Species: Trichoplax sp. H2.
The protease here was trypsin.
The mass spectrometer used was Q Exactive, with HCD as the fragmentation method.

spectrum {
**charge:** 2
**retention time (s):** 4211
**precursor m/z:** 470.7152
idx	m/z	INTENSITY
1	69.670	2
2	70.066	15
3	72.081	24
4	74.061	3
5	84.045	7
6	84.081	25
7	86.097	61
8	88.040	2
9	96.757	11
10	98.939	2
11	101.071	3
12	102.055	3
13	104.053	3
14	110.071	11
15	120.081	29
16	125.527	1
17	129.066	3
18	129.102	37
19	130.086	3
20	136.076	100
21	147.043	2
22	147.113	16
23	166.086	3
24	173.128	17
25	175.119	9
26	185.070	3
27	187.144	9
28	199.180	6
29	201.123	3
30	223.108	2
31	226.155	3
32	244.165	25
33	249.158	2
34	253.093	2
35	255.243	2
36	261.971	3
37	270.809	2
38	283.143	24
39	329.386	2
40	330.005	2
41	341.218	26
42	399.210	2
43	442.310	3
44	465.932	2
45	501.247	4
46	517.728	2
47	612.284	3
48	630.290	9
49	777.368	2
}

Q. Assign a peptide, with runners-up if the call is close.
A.
1. YFEC[+57.0215]PPK | 0.99

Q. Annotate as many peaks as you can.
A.
70.066  Imm-P
84.045  Imm-E-H2O
84.081  Imm-K-NH3
102.055  Imm-E
120.081  Imm-F
129.102  y1-H2O
130.086  y1-NH3
136.076  Imm-Y
147.113  y1
226.155  y2-H2O
244.165  y2
283.143  a2
341.218  y3
501.247  y4
612.284  y5-H2O
630.290  y5

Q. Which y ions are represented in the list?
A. y1, y2, y3, y4 and y5.